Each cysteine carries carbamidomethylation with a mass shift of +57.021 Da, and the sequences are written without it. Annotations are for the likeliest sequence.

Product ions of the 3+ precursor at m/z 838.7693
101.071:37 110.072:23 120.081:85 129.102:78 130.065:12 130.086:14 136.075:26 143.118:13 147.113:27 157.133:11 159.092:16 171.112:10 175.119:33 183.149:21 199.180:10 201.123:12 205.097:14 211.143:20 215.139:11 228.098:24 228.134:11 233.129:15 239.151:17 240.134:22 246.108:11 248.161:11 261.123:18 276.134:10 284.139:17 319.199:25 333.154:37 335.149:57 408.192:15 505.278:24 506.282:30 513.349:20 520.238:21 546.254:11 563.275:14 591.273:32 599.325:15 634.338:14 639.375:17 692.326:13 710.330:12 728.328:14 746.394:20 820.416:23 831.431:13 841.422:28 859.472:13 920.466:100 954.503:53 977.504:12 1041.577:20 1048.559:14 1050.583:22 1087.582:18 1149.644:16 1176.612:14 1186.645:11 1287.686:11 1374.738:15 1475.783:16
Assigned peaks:
imm H: 110.07
imm F: 120.08
imm Y: 136.08
y1: 175.12
b3-H2O: 228.10
b3: 246.11
int. PYF: 408.19
y5: 599.33
y6: 746.39
y7: 859.47
y16-NH3++: 920.47
y17++: 977.50
y9: 1087.58
y10: 1186.65
y11: 1287.69
y12: 1374.74
y13: 1475.78
Proposed sequence: STGLTTPYFATSTVEVIFHVSTR [99%]
Mods: none
Molecular formula: C114H176N28O36
Calculated monoisotopic mass: 2513.2802 Da
Precursor error: +2.3 ppm
Share of listed intensity explained: 32%
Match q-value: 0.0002
From protein: Ral GTPase-activating protein subunit alpha-1 (RALGAPA1, Q6GYQ0)
Species: Homo sapiens
Neutral mass: 2513.286 Da
Residues the ladder does not order: S1-G3, L4-T6, P7-A10, E15-V16, H19-T22

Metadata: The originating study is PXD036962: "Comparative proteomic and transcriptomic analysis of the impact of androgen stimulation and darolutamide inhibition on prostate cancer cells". In terms of species, the sample is from Homo sapiens. Sample details: strain: VCaP; material: prostate cancer cell line. Digestion enzyme: trypsin. Fragmentation: HCD; instrument: Q Exactive Plus.